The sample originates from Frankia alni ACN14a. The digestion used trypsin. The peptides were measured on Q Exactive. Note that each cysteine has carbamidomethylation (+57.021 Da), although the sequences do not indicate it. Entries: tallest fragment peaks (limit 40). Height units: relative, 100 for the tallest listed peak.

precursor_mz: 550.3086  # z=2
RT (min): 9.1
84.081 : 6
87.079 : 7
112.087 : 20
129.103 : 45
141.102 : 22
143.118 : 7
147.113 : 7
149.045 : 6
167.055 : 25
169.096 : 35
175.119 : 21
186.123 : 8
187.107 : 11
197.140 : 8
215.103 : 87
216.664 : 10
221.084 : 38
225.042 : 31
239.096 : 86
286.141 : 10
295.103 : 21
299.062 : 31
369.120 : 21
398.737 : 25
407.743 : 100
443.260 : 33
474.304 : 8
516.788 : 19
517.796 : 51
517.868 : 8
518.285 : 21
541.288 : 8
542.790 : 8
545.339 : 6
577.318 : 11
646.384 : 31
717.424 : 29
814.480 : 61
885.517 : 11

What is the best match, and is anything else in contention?
VDAPATAAQKK
Certainty: very high

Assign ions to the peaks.
147.113	y1
474.304	y4
545.339	y5
646.384	y6
717.424	y7
814.480	y8
407.743	y8^2
885.517	y9
443.260	y9^2
215.103	b2
286.141	b3
129.103	y1-H2O
398.737	y8-H2O^2
187.107	a2
141.102	int. AP-CO
169.096	int. AP
84.081	immonium K-NH3